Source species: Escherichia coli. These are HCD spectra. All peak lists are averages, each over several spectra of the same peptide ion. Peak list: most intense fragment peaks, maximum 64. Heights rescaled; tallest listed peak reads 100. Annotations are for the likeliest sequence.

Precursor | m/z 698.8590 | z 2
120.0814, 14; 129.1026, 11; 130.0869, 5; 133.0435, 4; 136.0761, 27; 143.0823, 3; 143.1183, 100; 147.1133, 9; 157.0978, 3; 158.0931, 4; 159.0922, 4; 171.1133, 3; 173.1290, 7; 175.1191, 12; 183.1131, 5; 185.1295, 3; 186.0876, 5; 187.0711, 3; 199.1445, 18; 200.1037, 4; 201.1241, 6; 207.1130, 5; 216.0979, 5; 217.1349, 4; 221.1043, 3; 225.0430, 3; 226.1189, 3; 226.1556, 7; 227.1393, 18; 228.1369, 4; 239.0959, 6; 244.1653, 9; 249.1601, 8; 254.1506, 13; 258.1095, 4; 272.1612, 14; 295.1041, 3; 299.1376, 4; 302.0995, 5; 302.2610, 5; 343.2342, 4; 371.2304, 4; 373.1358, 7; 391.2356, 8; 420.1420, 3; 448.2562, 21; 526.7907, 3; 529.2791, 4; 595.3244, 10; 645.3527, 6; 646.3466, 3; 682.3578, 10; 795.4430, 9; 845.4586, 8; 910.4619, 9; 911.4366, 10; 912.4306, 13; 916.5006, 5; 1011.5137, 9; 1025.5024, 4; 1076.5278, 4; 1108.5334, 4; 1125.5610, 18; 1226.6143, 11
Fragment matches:
147.1133,y1
391.2356,y3
448.2562,y4
595.3244,y5
682.3578,y6
795.4430,y7
910.4619,y8
1011.5137,y9
1125.5610,y10
1226.6143,y11
171.1133,b1
272.1612,b2
129.1026,y1-H2O
130.0869,y1-NH3
1108.5334,y10-NH3
254.1506,b2-H2O
143.1183,a1
244.1653,a2
173.1290,int LS-CO
183.1131,int LS-H2O
201.1241,int LS
216.0979,int TN
120.0814,immonium F
First choice: [Carbamidomethyl]-LTNTDLSFGPFK - 0.95
PTMs: carbamidomethylation on the N-terminus
Calculated monoisotopic mass: 1395.7034 Da
Bonds covered: 10 of 11
Protein: Nucleoside-specific channel-forming protein Tsx (tsx, P0A927)
Position in protein: 111-122
Species: Escherichia coli
Order taken from the database: P10-F11